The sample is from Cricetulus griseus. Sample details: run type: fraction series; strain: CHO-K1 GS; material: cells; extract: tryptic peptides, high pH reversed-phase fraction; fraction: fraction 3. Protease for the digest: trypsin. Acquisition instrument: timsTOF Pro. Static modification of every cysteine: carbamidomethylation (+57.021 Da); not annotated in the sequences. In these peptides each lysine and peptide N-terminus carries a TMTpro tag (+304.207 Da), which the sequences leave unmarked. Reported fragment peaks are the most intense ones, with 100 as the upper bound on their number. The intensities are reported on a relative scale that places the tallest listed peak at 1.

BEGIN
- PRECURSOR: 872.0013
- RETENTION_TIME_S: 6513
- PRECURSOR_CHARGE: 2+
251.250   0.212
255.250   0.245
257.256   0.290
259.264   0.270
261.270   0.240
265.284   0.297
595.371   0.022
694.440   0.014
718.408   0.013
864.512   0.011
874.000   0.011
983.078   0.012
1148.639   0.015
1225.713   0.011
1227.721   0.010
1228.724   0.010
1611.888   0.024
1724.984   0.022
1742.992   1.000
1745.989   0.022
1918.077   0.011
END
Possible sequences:
1. DQGLSIMVSGK | 0.90
PTMs: only the fixed ones | Elemental formula: C63[13C]14H133N15[15N]4O23S | Precursor mass error: -0.7 ppm | Cleavages seen: 3 of 10 | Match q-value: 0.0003 | Protein: Vigilin (Hdlbp, G3H4V0) | Location: 122-132 | Taxon: Cricetulus griseus | Neutral mass: 1741.988 Da | Order not shown by the fragments: D1-L4, S5-M7, S9-K11
Matched peaks: 595.371 is y3, 694.440 is y4, 718.408 is b4, 1148.639 is b8, 1742.992 is parent